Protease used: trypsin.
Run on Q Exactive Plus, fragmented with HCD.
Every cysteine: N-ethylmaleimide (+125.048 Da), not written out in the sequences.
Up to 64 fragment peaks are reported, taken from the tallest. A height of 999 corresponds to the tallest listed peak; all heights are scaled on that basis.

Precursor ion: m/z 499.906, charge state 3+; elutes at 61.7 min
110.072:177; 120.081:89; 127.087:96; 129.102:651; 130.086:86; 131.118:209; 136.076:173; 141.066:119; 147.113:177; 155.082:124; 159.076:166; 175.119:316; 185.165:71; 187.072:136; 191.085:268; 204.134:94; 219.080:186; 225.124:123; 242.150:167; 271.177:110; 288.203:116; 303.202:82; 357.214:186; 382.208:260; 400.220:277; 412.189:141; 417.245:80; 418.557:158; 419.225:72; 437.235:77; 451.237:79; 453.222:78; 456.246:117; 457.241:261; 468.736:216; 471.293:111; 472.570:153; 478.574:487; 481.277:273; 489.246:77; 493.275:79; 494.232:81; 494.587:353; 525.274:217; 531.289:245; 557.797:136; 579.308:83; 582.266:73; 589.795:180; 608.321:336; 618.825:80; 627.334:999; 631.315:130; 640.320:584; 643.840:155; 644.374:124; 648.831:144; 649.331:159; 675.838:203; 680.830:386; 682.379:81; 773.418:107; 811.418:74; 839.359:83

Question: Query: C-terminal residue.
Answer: It is arginine (R).

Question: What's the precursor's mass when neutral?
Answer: 1496.696 Da, i.e. (m/z − 1.00728) × 3.

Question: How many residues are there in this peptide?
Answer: Number of residues: 12.

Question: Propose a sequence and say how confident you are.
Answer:
  M[Oxidation]ATEILSEM[Oxidation]RER: near certain

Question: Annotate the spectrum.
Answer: 155.082 b2-CH4SO, 175.119 y1, 191.085 a2, 219.080 b2, 412.189 y6²⁺, 468.736 y7²⁺, 478.574 prec-CH4SO³⁺, 493.275 y8-CH4SO²⁺, 494.232 prec-NH3³⁺, 525.274 y8²⁺, 557.797 y9-CH4SO²⁺, 589.795 y9²⁺, 608.321 y10-CH4SO²⁺, 631.315 y10-H2O²⁺, 640.320 y10²⁺, 643.840 y11-CH4SO²⁺, 675.838 y11²⁺

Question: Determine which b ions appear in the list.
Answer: b2.

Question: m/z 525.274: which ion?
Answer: Ion: y8²⁺. m/z: 525.274. Corresponds to the last 8 residues (ILSEMRER), charge 2+.